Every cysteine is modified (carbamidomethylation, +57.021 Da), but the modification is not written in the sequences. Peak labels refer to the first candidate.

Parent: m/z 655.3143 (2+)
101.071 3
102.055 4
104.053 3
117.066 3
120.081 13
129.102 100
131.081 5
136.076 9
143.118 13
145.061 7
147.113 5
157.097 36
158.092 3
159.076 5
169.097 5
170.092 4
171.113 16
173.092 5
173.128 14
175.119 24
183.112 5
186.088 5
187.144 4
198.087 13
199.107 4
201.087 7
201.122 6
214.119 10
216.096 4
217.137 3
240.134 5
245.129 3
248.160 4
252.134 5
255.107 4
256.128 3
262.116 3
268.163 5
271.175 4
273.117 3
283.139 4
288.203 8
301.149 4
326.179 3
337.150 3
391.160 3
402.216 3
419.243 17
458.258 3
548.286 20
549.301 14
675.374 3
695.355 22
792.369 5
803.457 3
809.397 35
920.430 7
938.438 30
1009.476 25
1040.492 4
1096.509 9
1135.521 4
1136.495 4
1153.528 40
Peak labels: 175.119 (y1 +R), 288.203 (y2 +L), 419.243 (y3 +M), 548.286 (y4 +E), 695.355 (y5 +F), 809.397 (y6 +N), 938.438 (y7 +E), 1009.476 (y8 +A), 1096.509 (y9 +S), 1153.528 (y10 +G), 157.097 (b2 +GV), 214.119 (b3 +G), 301.149 (b4 +S), 158.092 (y1-NH3), 271.175 (y2-NH3), 402.216 (y3-NH3), 792.369 (y6-NH3), 920.430 (y7-H2O), 1136.495 (y10-NH3), 283.139 (b4-H2O), 129.102 (a2), 117.066 (internal GS-CO), 131.081 (internal SA-CO), 145.061 (internal GS), 159.076 (internal SA), 173.092 (internal AE-CO), 198.087 (internal GSA-H2O), 201.087 (internal AE), 216.096 (internal GSA), 262.116 (internal NF), 391.160 (internal ENF), 102.055 (E immonium), 104.053 (M immonium), 120.081 (F immonium)
Leading candidate: GVGSAENFEMLR
Conf.: 0.99
Other possibilities: none in contention
Molecular formula: C55H88N16O19S | Theoretical neutral mass: 1308.6132 Da | Cleavages seen: 10 of 11 | Observed mass: 1308.614 Da

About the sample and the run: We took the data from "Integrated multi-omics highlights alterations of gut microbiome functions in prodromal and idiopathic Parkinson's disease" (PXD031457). The sample: organism: human gut metagenome; material: feces. Cleaved with trypsin. Which instrument? Q Exactive HF.